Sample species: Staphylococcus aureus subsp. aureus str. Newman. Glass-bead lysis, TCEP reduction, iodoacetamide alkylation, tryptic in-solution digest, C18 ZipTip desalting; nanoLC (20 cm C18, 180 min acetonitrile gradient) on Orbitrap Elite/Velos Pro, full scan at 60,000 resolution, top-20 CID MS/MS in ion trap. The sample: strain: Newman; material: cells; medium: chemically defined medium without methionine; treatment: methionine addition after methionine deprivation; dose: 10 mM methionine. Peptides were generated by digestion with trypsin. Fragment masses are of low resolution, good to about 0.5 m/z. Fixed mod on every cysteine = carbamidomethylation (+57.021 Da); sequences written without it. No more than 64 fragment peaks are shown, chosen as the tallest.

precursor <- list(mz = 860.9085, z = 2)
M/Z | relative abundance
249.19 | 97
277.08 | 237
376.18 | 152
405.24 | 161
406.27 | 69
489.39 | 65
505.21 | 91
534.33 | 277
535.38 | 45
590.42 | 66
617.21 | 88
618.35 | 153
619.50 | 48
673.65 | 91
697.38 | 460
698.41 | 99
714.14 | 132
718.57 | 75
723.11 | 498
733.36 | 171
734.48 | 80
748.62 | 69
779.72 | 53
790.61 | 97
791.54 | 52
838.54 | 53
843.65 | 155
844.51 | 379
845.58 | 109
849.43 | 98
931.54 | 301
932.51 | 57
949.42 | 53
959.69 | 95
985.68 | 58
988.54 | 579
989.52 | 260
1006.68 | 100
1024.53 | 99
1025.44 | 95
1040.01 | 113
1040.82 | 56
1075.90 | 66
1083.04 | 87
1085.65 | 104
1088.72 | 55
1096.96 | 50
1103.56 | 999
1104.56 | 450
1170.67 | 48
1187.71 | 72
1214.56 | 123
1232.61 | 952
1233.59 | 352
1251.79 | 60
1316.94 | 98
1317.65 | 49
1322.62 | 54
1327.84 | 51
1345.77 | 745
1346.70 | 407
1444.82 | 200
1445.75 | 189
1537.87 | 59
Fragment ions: a2 at 249.19, b2 at 277.08, b3 at 376.18, y3 at 405.24, b4 at 489.39, y4 at 534.33, y4 iso1 at 535.38, a5 at 590.42, y10^2+ at 617.21, b5 at 618.35, b5 iso1 at 619.50, y11^2+ at 673.65, y5 at 697.38, y5 iso1 at 698.41, y12-H2O^2+ at 714.14, y12^2+ at 723.11, b6 at 733.36, b6 iso1 at 734.48, y13^2+ at 779.72, b7 at 790.61, b7 iso1 at 791.54, y6 at 844.51, y6 iso1 at 845.58, a8 at 849.43, y7 at 931.54, y7 iso1 at 932.51, y8 at 988.54, y8 iso1 at 989.52, b9-H2O at 1006.68, b9 at 1024.53, y9-H2O at 1085.65, y9 at 1103.56, y9 iso1 at 1104.56, b10 at 1187.71, y10-H2O at 1214.56, y10 at 1232.61, y10 iso1 at 1233.59, y11-H2O at 1327.84, y11 at 1345.77, y11 iso1 at 1346.70, y12 at 1444.82, y12 iso1 at 1445.75
Proposed peptide: YLVLEDGSFYEGYR[Label:13C(6)15N(4)]
Confidence: 99%
Modifications: a heavy SILAC label on R14 | Theoretical neutral mass: 1719.8020 Da | Precursor mass error: +0.3 ppm | Bonds covered: 11 of 13 | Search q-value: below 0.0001 | Organism: Staphylococcus aureus | Observed mass: 1719.802 Da